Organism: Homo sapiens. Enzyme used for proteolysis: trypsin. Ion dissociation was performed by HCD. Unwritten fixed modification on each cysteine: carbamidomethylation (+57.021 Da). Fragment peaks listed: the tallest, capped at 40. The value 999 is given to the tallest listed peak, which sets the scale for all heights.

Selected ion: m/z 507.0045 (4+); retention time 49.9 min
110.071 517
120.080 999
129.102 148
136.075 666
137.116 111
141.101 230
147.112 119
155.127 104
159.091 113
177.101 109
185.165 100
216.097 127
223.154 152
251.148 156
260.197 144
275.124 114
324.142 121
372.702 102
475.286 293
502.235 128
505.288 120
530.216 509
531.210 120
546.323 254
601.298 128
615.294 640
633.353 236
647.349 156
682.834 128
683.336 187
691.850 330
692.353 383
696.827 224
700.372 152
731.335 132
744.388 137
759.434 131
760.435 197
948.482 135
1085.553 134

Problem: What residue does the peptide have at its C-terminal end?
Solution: The residue is lysine (K).

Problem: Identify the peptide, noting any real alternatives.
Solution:
1. N[Deamidated]REELGFRPEYSASQLK [99%]

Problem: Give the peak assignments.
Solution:
m/z 147.11: y1
m/z 260.20: y2
m/z 475.29: y4
m/z 546.32: y5
m/z 633.35: y6
m/z 691.85: y12++
m/z 530.22: b4
m/z 615.29: b10++
m/z 696.83: b11++
m/z 129.10: y1-H2O
m/z 683.34: y12-NH3++
m/z 731.34: b12-H2O++
m/z 216.10: int. SQ
m/z 120.08: immonium F
m/z 136.08: immonium Y
m/z 692.35: y12++ M+1